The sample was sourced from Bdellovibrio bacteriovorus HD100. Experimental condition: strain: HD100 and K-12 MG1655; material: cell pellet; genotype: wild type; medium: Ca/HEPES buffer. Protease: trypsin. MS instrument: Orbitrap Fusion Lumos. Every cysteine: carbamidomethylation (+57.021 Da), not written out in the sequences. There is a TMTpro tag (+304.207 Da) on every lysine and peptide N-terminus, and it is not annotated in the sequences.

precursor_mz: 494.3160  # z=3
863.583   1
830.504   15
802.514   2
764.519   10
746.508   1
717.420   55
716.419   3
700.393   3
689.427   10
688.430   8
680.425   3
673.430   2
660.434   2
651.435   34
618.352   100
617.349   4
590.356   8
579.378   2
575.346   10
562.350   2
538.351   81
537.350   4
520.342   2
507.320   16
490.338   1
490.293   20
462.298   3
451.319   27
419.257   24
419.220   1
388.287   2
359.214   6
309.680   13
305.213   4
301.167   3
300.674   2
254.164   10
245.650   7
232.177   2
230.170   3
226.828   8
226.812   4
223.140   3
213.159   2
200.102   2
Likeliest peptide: NAQVLISK (prob. 0.99)
Mods: only the fixed ones
Chemical formula: C54[13C]14H119N13[15N]4O18
Precursor error: -0.6 ppm
Backbone bonds with an ion: 7 of 7
From protein: Porin (Bd0425, Q6MQN6)
Position in protein: 61-68
Neutral mass: 1479.926 Da
Peak identities:
* 451.319 = y1
* 538.351 = y2
* 651.435 = y3
* 764.519 = y4
* 863.583 = y5
* 419.257 = b1
* 490.293 = b2
* 618.352 = b3
* 717.420 = b4
* 830.504 = b5
* 520.342 = y2-H2O
* 746.508 = y4-H2O
* 700.393 = b4-NH3
* 462.298 = a2
* 590.356 = a3
* 689.427 = a4
* 802.514 = a5
* 200.102 = internal-AQ
* 213.159 = internal-VL
* 305.213 = whole tag